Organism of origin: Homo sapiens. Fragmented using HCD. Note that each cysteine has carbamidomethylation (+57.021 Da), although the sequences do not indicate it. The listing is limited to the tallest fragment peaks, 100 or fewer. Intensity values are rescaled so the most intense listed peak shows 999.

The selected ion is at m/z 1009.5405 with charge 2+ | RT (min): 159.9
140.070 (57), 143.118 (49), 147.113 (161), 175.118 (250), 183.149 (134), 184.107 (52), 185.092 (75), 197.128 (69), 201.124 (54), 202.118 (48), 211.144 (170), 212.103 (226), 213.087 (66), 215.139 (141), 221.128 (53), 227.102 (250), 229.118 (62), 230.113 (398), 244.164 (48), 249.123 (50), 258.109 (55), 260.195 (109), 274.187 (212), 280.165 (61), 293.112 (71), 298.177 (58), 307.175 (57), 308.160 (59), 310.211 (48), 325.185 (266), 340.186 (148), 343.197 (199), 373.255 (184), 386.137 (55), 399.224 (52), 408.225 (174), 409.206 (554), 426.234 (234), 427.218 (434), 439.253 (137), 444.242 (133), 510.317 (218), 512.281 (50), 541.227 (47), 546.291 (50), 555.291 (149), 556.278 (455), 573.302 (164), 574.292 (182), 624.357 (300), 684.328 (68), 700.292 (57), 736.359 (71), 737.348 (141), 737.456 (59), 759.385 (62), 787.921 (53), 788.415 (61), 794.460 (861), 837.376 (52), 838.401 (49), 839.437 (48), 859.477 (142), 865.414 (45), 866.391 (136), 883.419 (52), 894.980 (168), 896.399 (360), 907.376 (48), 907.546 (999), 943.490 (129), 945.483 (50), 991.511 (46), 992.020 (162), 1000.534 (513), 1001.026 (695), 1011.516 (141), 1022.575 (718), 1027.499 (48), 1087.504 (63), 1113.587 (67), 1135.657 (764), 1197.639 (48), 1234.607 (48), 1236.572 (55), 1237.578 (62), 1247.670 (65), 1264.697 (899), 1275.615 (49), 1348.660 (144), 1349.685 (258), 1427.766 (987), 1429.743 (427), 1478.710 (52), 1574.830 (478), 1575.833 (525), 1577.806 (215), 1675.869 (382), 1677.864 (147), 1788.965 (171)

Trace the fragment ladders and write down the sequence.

Since the precursor at m/z 1009.5405 has charge 2+, its neutral mass is 2017.066 Da.

y fragments, read from the C-terminus, starting with one water and one proton (19.018):
y1 175.118: +156.100 = R
y2 274.187: +99.069 = V
y3 373.255: +99.068 = V
y4 510.317: +137.062 = H
y5 624.357: +114.040 = N
y7 794.460: +170.103 = a gap that could be A + V, or G + L/I
y8 907.546: +113.086 = L/I
y9 1022.575: +115.029 = D
y10 1135.657: +113.082 = L/I
y11 1264.697: +129.040 = E
y12 1427.766: +163.069 = Y
y13 1574.830: +147.064 = F
y14 1675.869: +101.039 = T
y15 1788.965: +113.096 = L/I
MH+ minus the last y ion: 229.11 = a gap that could be Q + T

From a start of one proton (1.007), the b ions read from the N-terminal end:
b2 230.113: +229.106 = a gap that could be Q + T
b3 343.197: +113.084 = L/I
b4 444.242: +101.045 = T
b? 883.419: +439.177 = a gap that this step does not resolve

Reading, N- to C-terminus: [gap 229.106]LTFYELDL[gap 170.103]NHVVR (unresolved stretches are given as masses). Each L may be isoleucine.

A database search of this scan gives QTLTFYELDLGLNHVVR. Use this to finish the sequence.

229.106 = QT (calculated 229.106)
170.103 = GL (calculated 170.106)
Its calculated mass is 2017.063 Da, and the precursor gives 2017.066.

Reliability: very high
Fragment annotation: y1 at 175.118; y2 at 274.187; y3 at 373.255; y4 at 510.317; y5 at 624.357; y7 at 794.460; y8 at 907.546; y9 at 1022.575; y10 at 1135.657; y11 at 1264.697; y12 at 1427.766; y13 at 1574.830; y13++ at 787.921; y14 at 1675.869; y15 at 1788.965; y15++ at 894.980; b2 at 230.113; b3 at 343.197; b4 at 444.242; b7 at 883.419; y11-NH3 at 1247.670; b2-H2O at 212.103; b2-NH3 at 213.087; b3-H2O at 325.185; b4-H2O at 426.234; b4-NH3 at 427.218; b5-H2O at 573.302; b5-NH3 at 574.292; b6-H2O at 736.359; b6-NH3 at 737.348; b7-H2O at 865.414; b7-NH3 at 866.391; a2 at 202.118; precursor-H2O++ at 1000.534; precursor-NH3++ at 1001.026; int. TL-H2O at 197.128; int. LD-CO at 201.124; int. TL at 215.139; int. TF-CO at 221.128; int. LD at 229.118; int. TF at 249.123; int. YE at 293.112; int. LDLG at 399.224; int. TFYE at 541.227; y13 isotope at 1575.833